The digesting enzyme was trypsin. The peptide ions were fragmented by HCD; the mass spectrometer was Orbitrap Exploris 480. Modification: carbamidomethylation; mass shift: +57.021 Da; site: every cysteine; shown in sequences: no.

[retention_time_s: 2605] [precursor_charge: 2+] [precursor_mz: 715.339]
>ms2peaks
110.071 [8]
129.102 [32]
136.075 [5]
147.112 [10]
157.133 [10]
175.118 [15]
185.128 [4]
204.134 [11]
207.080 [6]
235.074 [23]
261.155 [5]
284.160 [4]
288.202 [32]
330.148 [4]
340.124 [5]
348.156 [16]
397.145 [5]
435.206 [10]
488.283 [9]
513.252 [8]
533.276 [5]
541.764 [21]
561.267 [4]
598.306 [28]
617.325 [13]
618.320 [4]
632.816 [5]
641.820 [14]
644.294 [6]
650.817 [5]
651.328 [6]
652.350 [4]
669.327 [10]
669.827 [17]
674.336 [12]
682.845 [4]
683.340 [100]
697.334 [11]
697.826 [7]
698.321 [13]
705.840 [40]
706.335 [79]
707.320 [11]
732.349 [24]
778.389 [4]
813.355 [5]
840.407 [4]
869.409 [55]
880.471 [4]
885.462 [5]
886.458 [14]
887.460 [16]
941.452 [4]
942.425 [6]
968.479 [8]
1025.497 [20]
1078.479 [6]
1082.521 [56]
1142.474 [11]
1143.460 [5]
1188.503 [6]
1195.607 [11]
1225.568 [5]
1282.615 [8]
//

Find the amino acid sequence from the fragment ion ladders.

The precursor m/z of 715.339 at charge 2+ translates to a neutral mass of 1428.663 Da.

y series from the C-terminal end, starting value H2O + H+ (19.018):
y1 175.118: +156.100 = R
y2 288.202: +113.084 = L/I
y4 488.283: +200.081 = a gap, perhaps A + E
y5 617.325: +129.042 = E
y6 732.349: +115.024 = D
y7 869.409: +137.060 = H
y8 968.479: +99.070 = V
y9 1025.497: +57.018 = G
y10 1082.521: +57.024 = G
y11 1195.607: +113.086 = L/I
From the final y ion to the full peptide (MH+): 234.06 = a gap, perhaps M(+15.99) + S

In the b series, reading runs from the N-terminus and begins at a proton (1.007):
b2 235.074: +234.067 = a gap, perhaps M(+15.99) + S
b3 348.156: +113.082 = L/I
b ion 561.267: +213.111 = a gap, perhaps G + R, or N + V
b ion 698.321: +137.054 = H
b ion 813.355: +115.034 = D
b ion 1142.474: +329.119 = an unassigned stretch
Subtracting water and the last b ion from MH+: 269.19 = a gap, perhaps L/I + R

From these steps alone: [234.067 Da]LGGVHDE[200.081 Da]LR. Leu and Ile weigh the same, so both are written L.

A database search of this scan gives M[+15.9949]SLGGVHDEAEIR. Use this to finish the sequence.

M[+15.9949]S weighs 234.067, for the gap of 234.067.
AE weighs 200.080, for the gap of 200.081.
Total: 1428.667 Da calculated, 1428.663 Da from the precursor.

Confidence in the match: 99%
Peak labels: imm(H) (110.071), y1 (175.118), a2 (207.080), b2 (235.074), b3-CH4SO (284.160), y2 (288.202), b3-H2O (330.148), b3 (348.156), y7(2+) (435.206), y4 (488.283), y9(2+) (513.252), a6 (533.276), y10(2+) (541.764), b6 (561.267), y11(2+) (598.306), y5 (617.325), y12-H2O(2+) (632.816), y12(2+) (641.820), parent-CH4SO(2+) (683.340), b7 (698.321), parent-H2O(2+) (706.335), y6 (732.349), b8 (813.355), y7 (869.409), y8 (968.479), y9 (1025.497), b11-CH4SO (1078.479), y10 (1082.521), b11 (1142.474), y11 (1195.607)